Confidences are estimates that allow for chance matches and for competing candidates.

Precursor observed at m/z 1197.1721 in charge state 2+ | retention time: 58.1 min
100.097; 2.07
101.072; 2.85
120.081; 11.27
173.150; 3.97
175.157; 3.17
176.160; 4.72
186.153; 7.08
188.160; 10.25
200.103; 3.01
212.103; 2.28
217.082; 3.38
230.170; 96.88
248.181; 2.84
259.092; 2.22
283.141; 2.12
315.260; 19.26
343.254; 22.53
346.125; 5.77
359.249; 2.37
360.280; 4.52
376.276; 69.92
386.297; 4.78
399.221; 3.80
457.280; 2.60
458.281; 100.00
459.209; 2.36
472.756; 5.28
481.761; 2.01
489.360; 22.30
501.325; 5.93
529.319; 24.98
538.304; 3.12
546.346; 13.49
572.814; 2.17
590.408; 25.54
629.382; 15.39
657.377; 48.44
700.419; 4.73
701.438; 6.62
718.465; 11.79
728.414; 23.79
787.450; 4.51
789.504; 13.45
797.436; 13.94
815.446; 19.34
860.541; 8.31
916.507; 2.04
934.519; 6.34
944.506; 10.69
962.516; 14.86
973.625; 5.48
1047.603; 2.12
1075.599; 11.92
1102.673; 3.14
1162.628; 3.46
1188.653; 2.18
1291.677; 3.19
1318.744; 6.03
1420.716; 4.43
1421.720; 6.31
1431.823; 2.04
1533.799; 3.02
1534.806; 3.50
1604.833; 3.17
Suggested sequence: [TMT6plex]-LDAQASFLSEELAAQTIK[TMT6plex]
Reliability: 99%
Modifications: a TMT 6/10/11-plex tag on the N-terminus and a TMT 6/10/11-plex tag on K18
Molecular formula: C101[13C]8H179N23[15N]2O34
Bonds covered: 17 of 17
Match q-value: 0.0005
Source protein: Inter-alpha-trypsin inhibitor heavy chain H1 (Itih1, Q61702)
Protein positions: 202-219
Annotation:
100.097; 2.07 [?]
101.072; 2.85 [Q immonium]
120.081; 11.27 [F immonium]
173.150; 3.97 [?]
175.157; 3.17 [?]
176.160; 4.72 [?]
186.153; 7.08 [?]
188.160; 10.25 [?]
200.103; 3.01 [internal AQ]
212.103; 2.28 [?]
217.082; 3.38 [internal SE]
230.170; 96.88 [intact tag]
248.181; 2.84 [?]
259.092; 2.22 [internal EE]
283.141; 2.12 [?]
315.260; 19.26 [a1]
343.254; 22.53 [b1]
346.125; 5.77 [internal SEE]
359.249; 2.37 [y1-NH3]
360.280; 4.52 [?]
376.276; 69.92 [y1]
386.297; 4.78 [?]
399.221; 3.80 [?]
457.280; 2.60 [?]
458.281; 100.00 [b2]
459.209; 2.36 [internal LSEE]
472.756; 5.28 [?]
481.761; 2.01 [?]
489.360; 22.30 [y2]
501.325; 5.93 [a3]
529.319; 24.98 [b3]
538.304; 3.12 [?]
546.346; 13.49 [?]
572.814; 2.17 [?]
590.408; 25.54 [y3]
629.382; 15.39 [a4]
657.377; 48.44 [b4]
700.419; 4.73 [a5]
701.438; 6.62 [y4-NH3]
718.465; 11.79 [y4]
728.414; 23.79 [b5]
787.450; 4.51 [a6]
789.504; 13.45 [y5]
797.436; 13.94 [b6-H2O]
815.446; 19.34 [b6]
860.541; 8.31 [y6]
916.507; 2.04 [?]
934.519; 6.34 [a7]
944.506; 10.69 [b7-H2O]
962.516; 14.86 [b7]
973.625; 5.48 [y7]
1047.603; 2.12 [a8]
1075.599; 11.92 [b8]
1102.673; 3.14 [y8]
1162.628; 3.46 [b9]
1188.653; 2.18 [prec-NH3(2+)]
1291.677; 3.19 [b10]
1318.744; 6.03 [y10]
1420.716; 4.43 [b11]
1421.720; 6.31 [b11 M+1]
1431.823; 2.04 [y11]
1533.799; 3.02 [b12]
1534.806; 3.50 [b12 M+1]
1604.833; 3.17 [b13]

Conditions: The origin of the sample is Mus musculus. Experimental condition: strain: C57BL/6 background; material: tibialis anterior muscle; health: mixed: healthy and Duchenne muscular dystrophy models; time: 80 weeks of age; multiplexed genotypes: wild type, mdx, mdx52 (3 mice each); fraction: IEF fraction 24. Enzyme: trypsin. Data were collected with HCD fragmentation on Q Exactive.